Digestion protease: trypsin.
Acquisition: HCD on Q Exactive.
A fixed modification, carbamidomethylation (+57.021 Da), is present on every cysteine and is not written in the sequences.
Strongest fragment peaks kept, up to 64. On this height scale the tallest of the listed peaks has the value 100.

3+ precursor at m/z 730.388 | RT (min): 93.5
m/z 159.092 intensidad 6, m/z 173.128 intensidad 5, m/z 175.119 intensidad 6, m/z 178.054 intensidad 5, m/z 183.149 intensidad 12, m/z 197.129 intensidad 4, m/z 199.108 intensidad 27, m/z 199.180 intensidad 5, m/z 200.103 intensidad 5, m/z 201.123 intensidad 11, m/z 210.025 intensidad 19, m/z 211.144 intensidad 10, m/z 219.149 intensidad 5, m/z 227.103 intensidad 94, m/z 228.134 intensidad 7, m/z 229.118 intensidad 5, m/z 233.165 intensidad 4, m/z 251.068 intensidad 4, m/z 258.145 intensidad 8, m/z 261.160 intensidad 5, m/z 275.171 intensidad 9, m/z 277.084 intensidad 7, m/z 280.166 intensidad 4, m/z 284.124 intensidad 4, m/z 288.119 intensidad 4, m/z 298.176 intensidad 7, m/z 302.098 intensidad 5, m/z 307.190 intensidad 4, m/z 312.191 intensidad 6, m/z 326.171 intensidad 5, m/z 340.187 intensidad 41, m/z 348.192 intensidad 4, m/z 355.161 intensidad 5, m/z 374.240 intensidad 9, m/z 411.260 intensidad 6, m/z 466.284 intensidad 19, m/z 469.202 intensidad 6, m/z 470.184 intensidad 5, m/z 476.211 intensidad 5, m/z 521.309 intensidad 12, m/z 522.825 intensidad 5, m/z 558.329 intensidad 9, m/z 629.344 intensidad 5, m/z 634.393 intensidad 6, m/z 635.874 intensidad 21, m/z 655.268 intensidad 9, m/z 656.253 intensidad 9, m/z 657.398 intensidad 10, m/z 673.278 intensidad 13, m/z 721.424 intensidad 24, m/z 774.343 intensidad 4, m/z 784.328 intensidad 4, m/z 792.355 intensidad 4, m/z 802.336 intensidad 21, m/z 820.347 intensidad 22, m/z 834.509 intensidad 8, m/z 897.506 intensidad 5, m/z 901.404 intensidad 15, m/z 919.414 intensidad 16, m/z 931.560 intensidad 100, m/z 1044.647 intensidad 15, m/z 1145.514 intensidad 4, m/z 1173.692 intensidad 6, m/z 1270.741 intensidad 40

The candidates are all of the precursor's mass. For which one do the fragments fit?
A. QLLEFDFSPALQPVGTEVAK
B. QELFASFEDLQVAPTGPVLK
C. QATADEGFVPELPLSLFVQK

Answer: C
Compare the matched b and y ions: 1 for A, 0 for B and 19 for C.

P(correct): 99%
Ions assigned: 173.128 = internal LS-CO; 183.149 = internal LP-CO; 197.129 = internal VP; 199.108 = internal PE-CO; 200.103 = b2; 201.123 = internal LS; 211.144 = internal LP; 227.103 = internal PE; 228.134 = internal VQ; 258.145 = y2-NH3; 261.160 = y4++; 275.171 = y2; 280.166 = internal PLS-H2O; 284.124 = b3-NH3; 288.119 = internal TAD; 298.176 = internal PLS; 302.098 = internal DEG; 326.171 = internal VPE; 340.187 = internal PEL; 348.192 = internal SLF; 355.161 = b4-NH3; 374.240 = y3; 411.260 = internal LPLS; 466.284 = y8++; 469.202 = b5-H2O; 470.184 = b5-NH3; 521.309 = y4; 522.825 = y9++; 558.329 = internal PLSLF; 634.393 = y5; 635.874 = y11++; 655.268 = b7-H2O; 656.253 = b7-NH3; 657.398 = internal PLSLFV; 673.278 = b7; 721.424 = y6; 792.355 = a8; 802.336 = b8-H2O; 820.347 = b8; 834.509 = y7; 901.404 = b9-H2O; 919.414 = b9; 931.560 = y8; 1044.647 = y9; 1145.514 = b11; 1173.692 = y10; 1270.741 = y11